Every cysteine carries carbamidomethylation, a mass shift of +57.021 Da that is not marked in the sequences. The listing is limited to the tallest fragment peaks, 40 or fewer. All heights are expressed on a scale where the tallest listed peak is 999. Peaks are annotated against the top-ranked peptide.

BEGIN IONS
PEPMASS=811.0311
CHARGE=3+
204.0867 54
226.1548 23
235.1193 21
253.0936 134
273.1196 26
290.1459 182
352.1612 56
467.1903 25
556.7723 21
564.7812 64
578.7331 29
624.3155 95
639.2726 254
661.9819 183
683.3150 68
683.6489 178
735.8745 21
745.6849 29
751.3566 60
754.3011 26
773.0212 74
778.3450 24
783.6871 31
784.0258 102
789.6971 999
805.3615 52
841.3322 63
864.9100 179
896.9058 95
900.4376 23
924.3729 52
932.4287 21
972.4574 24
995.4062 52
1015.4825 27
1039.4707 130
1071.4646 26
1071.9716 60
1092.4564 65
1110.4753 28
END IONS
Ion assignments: 273.12 = y_2-NH3+, 290.15 = y_2+, 564.78 = b_10++, 578.73 = y_10++, 639.27 = y_5+, 754.30 = y_6+, 789.70 = prec-CH4SO+++, 805.36 = prec-NH3+++, 841.33 = y_7+, 896.91 = b_16++, 924.37 = y_8-CH4SO+, 932.43 = b_17++, 972.46 = b_9+, 995.41 = y_9-CH4SO+, 1071.46 = b_19++, 1071.97 = b_19++ isotope, 1092.46 = y_10-CH4SO+
Plausible peptides:
1) GPNDERFGVRFPAM[Oxidation]SDAYDRD [0.90]
Mods: oxidation on M14 | Theoretical neutral mass: 2430.0659 Da | Matched intensity: 57% | Bonds covered: 8 of 20 | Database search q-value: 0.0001 | Observed mass: 2430.071 Da

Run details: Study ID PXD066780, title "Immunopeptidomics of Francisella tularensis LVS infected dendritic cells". Digestion: none; peptides measured without protease treatment. MS used: Q Exactive.